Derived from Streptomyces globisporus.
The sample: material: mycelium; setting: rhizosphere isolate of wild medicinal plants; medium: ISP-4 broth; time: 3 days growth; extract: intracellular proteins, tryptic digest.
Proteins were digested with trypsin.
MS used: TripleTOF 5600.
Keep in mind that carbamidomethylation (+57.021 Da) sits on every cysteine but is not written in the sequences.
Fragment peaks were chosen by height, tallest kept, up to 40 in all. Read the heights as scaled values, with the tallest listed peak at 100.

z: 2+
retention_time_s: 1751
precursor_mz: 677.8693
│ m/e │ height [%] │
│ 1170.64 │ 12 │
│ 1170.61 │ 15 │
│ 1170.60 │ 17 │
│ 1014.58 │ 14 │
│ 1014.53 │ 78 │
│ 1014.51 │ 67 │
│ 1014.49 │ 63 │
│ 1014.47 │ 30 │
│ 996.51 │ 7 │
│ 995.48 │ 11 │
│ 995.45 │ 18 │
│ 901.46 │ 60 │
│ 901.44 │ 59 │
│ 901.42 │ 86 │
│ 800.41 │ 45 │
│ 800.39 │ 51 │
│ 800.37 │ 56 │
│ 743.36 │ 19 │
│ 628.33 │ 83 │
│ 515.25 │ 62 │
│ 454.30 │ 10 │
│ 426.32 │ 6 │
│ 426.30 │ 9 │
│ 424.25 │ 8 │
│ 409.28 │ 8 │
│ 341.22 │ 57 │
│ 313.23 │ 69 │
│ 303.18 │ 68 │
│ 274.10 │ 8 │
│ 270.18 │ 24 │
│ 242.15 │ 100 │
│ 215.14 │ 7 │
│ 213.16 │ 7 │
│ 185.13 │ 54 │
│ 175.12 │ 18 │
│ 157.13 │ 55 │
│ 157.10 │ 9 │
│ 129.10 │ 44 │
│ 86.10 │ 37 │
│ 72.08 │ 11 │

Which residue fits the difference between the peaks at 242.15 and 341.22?
The gap is 99.07, which matches valine (V), residue mass 99.07.

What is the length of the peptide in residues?
Residues: 14.

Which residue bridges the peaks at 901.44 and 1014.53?
Difference 113.09, in line with leucine or isoleucine (L/I) (residue mass 113.08).

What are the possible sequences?
* ALGVLTGDIPDGAR	0.99

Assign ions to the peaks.
b3 at 242.15; y10 at 1014.53; a4 at 313.23; y3 at 303.18; y5 at 515.25; y9 at 901.44; b4 at 341.22; a2 at 157.13; b2 at 185.13; y8 at 800.39; internal GV-CO at 129.10; imm L/I at 86.10; internal LGV at 270.18; y1 at 175.12; y12 at 1170.61; imm V at 72.08; b5 at 454.30; internal GV at 157.10; internal TGD at 274.10; y10-H2O at 996.51; internal VL at 213.16

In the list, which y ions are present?
y1, y3, y5, y8, y9, y10 and y12.

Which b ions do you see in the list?
b2, b3, b4 and b5.

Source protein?
L-lactate dehydrogenase (SGL43_02452, A0ABN8V2G8), residues 191 to 204.